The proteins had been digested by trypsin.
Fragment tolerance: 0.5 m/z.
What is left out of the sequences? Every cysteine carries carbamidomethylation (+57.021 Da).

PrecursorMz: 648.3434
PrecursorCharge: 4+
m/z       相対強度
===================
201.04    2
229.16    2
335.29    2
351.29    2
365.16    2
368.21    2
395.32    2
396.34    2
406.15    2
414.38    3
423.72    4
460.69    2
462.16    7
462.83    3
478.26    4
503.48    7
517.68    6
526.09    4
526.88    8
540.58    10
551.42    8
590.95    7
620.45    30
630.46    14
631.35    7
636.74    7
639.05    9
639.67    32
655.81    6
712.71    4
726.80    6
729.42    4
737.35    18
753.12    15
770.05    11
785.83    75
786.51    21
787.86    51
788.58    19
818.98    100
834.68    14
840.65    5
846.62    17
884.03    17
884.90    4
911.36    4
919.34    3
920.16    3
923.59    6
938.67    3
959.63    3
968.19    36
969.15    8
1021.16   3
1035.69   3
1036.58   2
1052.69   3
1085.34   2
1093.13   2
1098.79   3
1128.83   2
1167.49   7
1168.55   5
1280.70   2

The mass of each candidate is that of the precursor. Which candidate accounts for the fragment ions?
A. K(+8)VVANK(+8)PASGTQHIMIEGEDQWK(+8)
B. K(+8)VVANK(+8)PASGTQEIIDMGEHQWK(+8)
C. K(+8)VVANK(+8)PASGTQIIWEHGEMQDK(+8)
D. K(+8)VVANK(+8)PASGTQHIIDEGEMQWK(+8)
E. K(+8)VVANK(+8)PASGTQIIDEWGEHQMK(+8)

Answer: E
Ion types: b and y; matched: 17 for A, 19 for B, 19 for C, 16 for D and 29 for E.

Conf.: almost certain
Ions assigned: {"335.29": "b3", "406.15": "b4", "462.16": "y7++", "526.88": "y8++ or b11-NH3++", "639.67": "y17-H2O+++", "655.81": "b13++", "737.35": "y6", "770.05": "b15++", "785.83": "y21+++", "818.98": "y22+++", "834.68": "b16++", "884.03": "y15++", "911.36": "b9", "919.34": "y16++", "968.19": "y17++ or b10", "1093.13": "y19++", "1167.49": "y9", "1168.55": "y9 isotope"}